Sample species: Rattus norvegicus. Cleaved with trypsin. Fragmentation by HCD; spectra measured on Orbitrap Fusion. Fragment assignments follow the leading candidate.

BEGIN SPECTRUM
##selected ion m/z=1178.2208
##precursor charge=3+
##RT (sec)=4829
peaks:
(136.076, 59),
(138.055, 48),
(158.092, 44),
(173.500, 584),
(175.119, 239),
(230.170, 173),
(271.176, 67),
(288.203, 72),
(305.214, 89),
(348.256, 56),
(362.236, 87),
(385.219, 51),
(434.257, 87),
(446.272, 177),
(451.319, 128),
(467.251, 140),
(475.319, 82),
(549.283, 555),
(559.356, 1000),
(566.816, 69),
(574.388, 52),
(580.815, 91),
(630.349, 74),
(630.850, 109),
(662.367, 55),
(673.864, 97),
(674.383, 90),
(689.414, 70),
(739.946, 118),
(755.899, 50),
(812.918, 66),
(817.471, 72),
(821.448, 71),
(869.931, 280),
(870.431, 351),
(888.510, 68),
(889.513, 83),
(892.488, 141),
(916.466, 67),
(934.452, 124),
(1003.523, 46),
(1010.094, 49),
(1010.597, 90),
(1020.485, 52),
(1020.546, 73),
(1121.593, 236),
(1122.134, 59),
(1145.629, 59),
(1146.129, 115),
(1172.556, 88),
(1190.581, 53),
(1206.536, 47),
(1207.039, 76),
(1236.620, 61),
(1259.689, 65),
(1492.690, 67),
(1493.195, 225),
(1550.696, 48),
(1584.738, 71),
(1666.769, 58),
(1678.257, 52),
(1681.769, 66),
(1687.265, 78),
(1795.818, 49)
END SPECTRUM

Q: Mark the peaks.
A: 175.119 [y1 +R], 288.203 [y2 +L], 446.272 [y4 +GT], 559.356 [y5 +I], 674.383 [y6 +D], 821.448 [y7 +F], 892.488 [y8 +A], 1020.546 [y9 +Q], 1121.593 [y10 +T], 1236.620 [y11 +D], 1492.690 [y27(2+)], 434.257 [b1 +[+304.2071]-E], 549.283 [b2 +D], 662.367 [b3 +I], 467.251 [b5(2+) +RD], 580.815 [b7(2+) +NI], 1259.689 [b8 +V], 630.349 [b8(2+)], 673.864 [b9(2+) +S], 869.931 [b12(2+) +YND], 934.452 [b13(2+) +E], 1206.536 [b19(2+)], 158.092 [y1-NH3], 271.176 [y2-NH3], 1003.523 [y9-NH3], 916.466 [b5-NH3], 1172.556 [precursor-NH3(3+)], 385.219 [int(DIR)], 136.076 [imm Y], 305.214 [cleaved tag], 630.850 [b8(2+) isotope], 870.431 [b12(2+) isotope], 1207.039 [b19(2+) isotope], 1493.195 [y27(2+) isotope]

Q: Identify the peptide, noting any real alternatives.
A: [+304.2071]-EDIRDNIVSYNDEGGGEEDTQAFDIGTLR
Reliability: near certain

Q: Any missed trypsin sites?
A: 1 found, after R4.

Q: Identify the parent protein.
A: Cadherin-6 (Cdh6, P55280), residues 650 to 678 (shared; other genes: 2).

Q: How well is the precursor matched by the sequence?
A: The m/z calculates to 1178.2260, so the error is -4.4 ppm.

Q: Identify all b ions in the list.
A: b1, b2, b3, b5, b7, b8, b9, b12, b13 and b19.